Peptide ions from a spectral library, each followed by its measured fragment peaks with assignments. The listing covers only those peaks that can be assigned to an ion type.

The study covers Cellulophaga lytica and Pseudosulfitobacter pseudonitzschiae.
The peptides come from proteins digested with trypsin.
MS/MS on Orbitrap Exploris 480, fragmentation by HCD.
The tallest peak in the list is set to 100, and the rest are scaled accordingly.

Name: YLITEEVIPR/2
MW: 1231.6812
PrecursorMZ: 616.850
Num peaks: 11
136.076 58 imm(Y)
187.144 31 internal IT-CO
215.139 19 internal IT
249.160 65 a2+
272.172 18 y2+
277.155 50 b2+
385.258 8 y3+
613.368 21 y5+
742.410 33 y6+
843.458 100 y7+
956.542 78 y8+
Match probability: 99%

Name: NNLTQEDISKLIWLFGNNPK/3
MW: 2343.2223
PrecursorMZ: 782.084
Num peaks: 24
120.081 24 imm(F)
129.102 32 y1-H2O+
159.092 22 imm(W)
212.067 24 b2-NH3+
216.135 18 internal SK
229.093 92 b2+
244.166 28 y2+
325.148 13 b3-NH3+
342.177 43 b3+
358.211 8 y3+
443.226 8 b4+
529.272 46 y5+
676.341 87 y6+
789.425 52 y7+
887.477 15 y15++
911.419 10 b8-NH3+
951.514 15 y16++
952.013 19 y16++ isotope
975.505 100 y8+
1002.038 45 y17++
1058.577 22 y18++
1088.588 30 y9+
1201.670 19 y10+
1256.651 9 b11+
Match probability: 99%

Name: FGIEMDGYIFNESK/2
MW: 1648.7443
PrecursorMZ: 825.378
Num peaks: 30
120.081 56 imm(F)
129.102 32 y1-H2O+
136.076 26 imm(Y)
143.118 19 internal GI-CO
147.113 17 y1+
171.114 17 internal GI
205.097 42 b2+
215.139 16 internal IE-CO
234.146 25 y2+
243.135 24 internal IE
300.155 17 internal GIE
318.181 31 b3+
345.178 11 y3-H2O+
363.188 15 y3+
374.172 11 internal IEM
419.229 17 a4+
447.223 28 b4+
460.202 13 y4-NH3+
477.232 44 y4+
607.275 11 y5-NH3+
624.299 84 y5+
737.385 53 y6+
900.445 15 y7+
957.472 82 y8+
1054.490 9 y9-H2O+
1072.491 100 y9+
1203.534 98 y10+
1314.573 18 y11-H2O+
1332.582 86 y11+
1502.704 10 y13+
Match probability: 99%